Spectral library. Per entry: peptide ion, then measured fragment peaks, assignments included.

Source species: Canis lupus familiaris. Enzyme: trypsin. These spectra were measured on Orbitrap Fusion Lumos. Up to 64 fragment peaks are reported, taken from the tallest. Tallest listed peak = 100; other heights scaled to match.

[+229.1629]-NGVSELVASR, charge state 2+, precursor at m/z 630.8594
112.0871 5 imm(R-NH3)
158.0926 16 y1-NH3+
173.1496 11
175.1191 50 y1+
186.1532 10
230.1705 100 whole tag
245.1249 18 y2-NH3+
247.1974 5
262.1514 8 y2+
315.2594 4
316.1621 19 y3-NH3+
316.2186 9 a1+
333.1887 10 y3+
343.2537 5
344.2142 22 b1+
349.6873 7
356.1930 5
376.2761 30
401.2349 18 b2+
415.2340 7 y4-NH3+
432.2568 7 y4+
472.2751 6
472.3096 13 a3+
500.3040 24 b3+
522.7990 5
529.7959 5
537.3223 20
545.3414 30 y5+
559.3167 73
562.3398 9
569.3259 9 b4-H2O+
580.8464 46
587.3352 15 b4+
610.2716 4
615.8560 8
624.7296 5
625.0580 30
625.3925 15
674.3860 5 y6+
675.4266 8
688.3834 8 a5+
698.3695 5 b5-H2O+
716.3782 98 b5+
761.4142 28 y7+
801.4686 9 a6+
829.4626 95 b6+
831.0113 5
857.5240 5
860.4851 8 y8+
885.4317 10
917.5064 37 y9+
926.5104 4
928.5312 35 b7+
943.5364 10
946.6489 11
999.5706 19 b8+
1014.5250 10
1031.5479 33
1085.5621 15
1088.5712 18
1102.5857 35
1105.5935 82
1224.6926 5
1242.7035 57
Certainty: secure

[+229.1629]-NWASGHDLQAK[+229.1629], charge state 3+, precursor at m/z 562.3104
110.0713 36 imm(H)
136.0757 3
147.9592 4
147.9676 9
147.9783 11
147.9901 7
158.0927 3
167.0933 3
173.1497 4
175.1190 11
190.0977 4
201.1238 5
230.1704 35 whole tag
249.1011 3
253.0936 12 HD internal
305.1614 5
310.1148 4 GHD internal
315.2602 4
322.1877 84
335.6809 4
343.2552 6
344.2139 8 b1+
351.0199 3
376.2761 33 y1+
397.1473 5 SGHD internal
444.3022 5
447.3135 39 y2+
498.7379 4
499.2816 5 y7++
502.2979 3 a2+
512.3533 3
530.2938 19 b2+
541.7835 7
544.3345 4
553.7928 5
555.2877 4
555.7797 8 b8++
557.3636 4 y3-H2O+
558.3456 21 y3-NH3+
575.3724 32 y3+
593.6612 3
601.3306 26 b3+
668.4008 3
680.2990 4
687.3867 9
688.3629 29 b4+
688.4559 27 y4+
705.3898 4
717.3909 7 a5+
727.3715 9 b5-H2O+
745.3843 61 b5+
781.3475 5
786.4581 4 y5-NH3+
792.4561 3
802.4152 65
803.4835 21 y5+
808.8952 3
854.4485 33 a6+
882.4446 14 b6+
925.4865 12
968.4795 9
979.4622 8 b7-H2O+
997.4708 100 b7+
1123.6814 15
Certainty: secure

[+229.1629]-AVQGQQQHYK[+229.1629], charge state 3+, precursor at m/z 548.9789
100.1644 3
101.0709 8 imm(Q)
110.0710 30 imm(H)
115.7468 4
117.1385 3
118.1545 4
119.2121 3
120.2123 4
139.1010 4
139.7518 5
143.9260 4
175.1185 14
183.0427 5
186.0875 10 QG internal
219.7871 6
221.1032 6
230.1699 40 whole tag
248.1809 15
272.1718 56
273.2125 7 a1+
297.1187 7
330.2732 6
338.7015 18 y3++
376.2754 66 y1+
394.2165 7 y4-NH3++
400.2758 32 b2+
500.3387 7 a3+
516.8248 22
517.2731 7
526.0035 8
528.3344 40 b3+
531.2795 18
537.6325 6
539.3397 100 y2+
539.8071 7
543.3028 16 p-NH3+++
579.3195 7
585.3568 29 b4+
601.4070 20
602.3820 16
614.8200 8 y8-NH3++
653.1656 8
676.3977 36 y3+
685.4205 14 a5+
713.4138 33 b5+
730.4408 7
743.3904 6
745.9071 12
777.4454 6
787.4327 12 y4-NH3+
813.4781 7 a6+
841.4736 29 b6+
943.5204 7
964.2634 7
969.5288 24 b7+
Certainty: secure